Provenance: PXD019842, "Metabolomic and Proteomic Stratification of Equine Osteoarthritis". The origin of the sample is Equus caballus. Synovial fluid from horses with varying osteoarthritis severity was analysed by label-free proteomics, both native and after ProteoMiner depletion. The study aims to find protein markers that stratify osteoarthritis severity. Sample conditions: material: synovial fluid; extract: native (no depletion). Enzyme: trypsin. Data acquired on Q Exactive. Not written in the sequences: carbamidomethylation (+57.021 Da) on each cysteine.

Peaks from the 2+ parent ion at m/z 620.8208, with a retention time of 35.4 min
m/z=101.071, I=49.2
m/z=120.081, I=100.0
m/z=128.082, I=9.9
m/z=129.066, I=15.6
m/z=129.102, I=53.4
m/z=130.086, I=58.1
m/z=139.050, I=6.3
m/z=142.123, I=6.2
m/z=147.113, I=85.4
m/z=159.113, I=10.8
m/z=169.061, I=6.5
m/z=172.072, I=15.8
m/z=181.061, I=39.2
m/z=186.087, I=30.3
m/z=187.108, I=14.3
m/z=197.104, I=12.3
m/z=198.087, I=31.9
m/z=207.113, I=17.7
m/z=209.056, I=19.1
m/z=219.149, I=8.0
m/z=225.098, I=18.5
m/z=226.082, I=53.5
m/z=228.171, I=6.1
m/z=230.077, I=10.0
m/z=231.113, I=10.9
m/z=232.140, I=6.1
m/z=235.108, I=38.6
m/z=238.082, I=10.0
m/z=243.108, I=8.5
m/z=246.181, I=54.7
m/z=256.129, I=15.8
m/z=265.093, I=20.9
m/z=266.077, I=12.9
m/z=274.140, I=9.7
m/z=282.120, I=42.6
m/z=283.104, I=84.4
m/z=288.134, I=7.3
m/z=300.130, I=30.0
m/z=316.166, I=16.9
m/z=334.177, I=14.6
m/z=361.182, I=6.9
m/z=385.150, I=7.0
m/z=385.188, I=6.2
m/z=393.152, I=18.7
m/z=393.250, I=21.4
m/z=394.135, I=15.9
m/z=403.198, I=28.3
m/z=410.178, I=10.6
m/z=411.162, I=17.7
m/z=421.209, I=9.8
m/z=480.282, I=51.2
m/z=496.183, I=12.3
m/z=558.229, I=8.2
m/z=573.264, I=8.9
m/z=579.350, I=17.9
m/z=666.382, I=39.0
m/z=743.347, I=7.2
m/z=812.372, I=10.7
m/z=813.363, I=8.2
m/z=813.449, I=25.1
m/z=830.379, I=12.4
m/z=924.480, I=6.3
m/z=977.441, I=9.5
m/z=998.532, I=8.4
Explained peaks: y1 +K = 147.11, y2 +V = 246.18, y3 +F = 393.25, y4 +S = 480.28, y5 +V = 579.35, y6 +S = 666.38, y7 +F = 813.45, y9 +GQ = 998.53, b2 +QN = 243.11, b3 +G = 300.13, y1-H2O = 129.10, y1-NH3 = 130.09, y2-H2O = 228.17, y8-NH3 = 924.48, b2-H2O = 225.10, b2-NH3 = 226.08, b3-H2O = 282.12, b3-NH3 = 283.10, b4-H2O = 410.18, b4-NH3 = 411.16, b5-NH3 = 558.23, b7-H2O = 743.35, b8-H2O = 830.38, b9-H2O = 977.44, a1 = 101.07, internal-SV-CO = 159.11, internal-NG = 172.07, internal-GQ = 186.09, internal-SV = 187.11, internal-FS-CO = 207.11, internal-FS = 235.11, internal-SVS-H2O = 256.13, internal-SVS = 274.14, internal-FSV-H2O = 316.17, internal-FSV = 334.18, internal-FSVS = 421.21, immonium F = 120.08
Proposed peptide: QNGQFSVSFVK [very strong, 99%]
Theoretical neutral mass: 1239.6248 Da
Error: +1.8 ppm
Bond coverage: 9 of 10
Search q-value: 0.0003
Protein: Alpha-2-HS-glycoprotein (AHSG, A0A5F5Q0V8)
Residues: 120-130
Species: Equus caballus
Residues whose order the peaks leave open: Q1-N2